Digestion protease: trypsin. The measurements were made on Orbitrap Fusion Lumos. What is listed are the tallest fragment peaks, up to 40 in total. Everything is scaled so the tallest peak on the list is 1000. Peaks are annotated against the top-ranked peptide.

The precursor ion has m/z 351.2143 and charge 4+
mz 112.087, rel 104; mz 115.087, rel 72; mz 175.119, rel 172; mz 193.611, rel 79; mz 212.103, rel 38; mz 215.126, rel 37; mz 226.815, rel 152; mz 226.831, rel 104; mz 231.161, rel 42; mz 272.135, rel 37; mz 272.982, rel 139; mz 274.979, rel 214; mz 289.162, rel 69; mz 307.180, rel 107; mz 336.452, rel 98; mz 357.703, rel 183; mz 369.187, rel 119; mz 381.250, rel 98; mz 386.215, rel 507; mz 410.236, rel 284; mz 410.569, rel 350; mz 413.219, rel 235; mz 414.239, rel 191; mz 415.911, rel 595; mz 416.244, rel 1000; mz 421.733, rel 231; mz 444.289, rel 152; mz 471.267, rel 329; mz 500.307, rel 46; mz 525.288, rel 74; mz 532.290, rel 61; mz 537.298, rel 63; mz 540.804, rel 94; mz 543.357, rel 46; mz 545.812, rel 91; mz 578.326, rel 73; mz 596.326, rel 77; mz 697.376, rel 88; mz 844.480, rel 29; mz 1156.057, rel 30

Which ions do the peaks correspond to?
m/z 175.119: y(1) +R
m/z 289.162: y(2) +N
m/z 386.215: y(3) +P
m/z 193.611: y(3) 2+
m/z 307.180: y(5) 2+ +AR
m/z 357.703: y(6) 2+ +T
m/z 421.733: y(7) 2+ +Q
m/z 471.267: y(8) 2+ +V
m/z 231.161: b(1) 2+ +[+304.2071]-R
m/z 272.135: y(2)-NH3
m/z 369.187: y(3)-NH3
m/z 525.288: y(4)-NH3
m/z 596.326: y(5)-NH3
m/z 697.376: y(6)-NH3
m/z 413.219: y(7)-NH3 2+
m/z 543.357: b(2)-NH3
m/z 500.307: b(6)-NH3 2+
m/z 112.087: immonium R-NH3

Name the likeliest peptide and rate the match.
[+304.2071]-RVQTARPNR
Probability: 99%
Other candidates: none

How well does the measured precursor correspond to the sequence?
The error is -0.3 ppm relative to the theoretical m/z of 351.2144.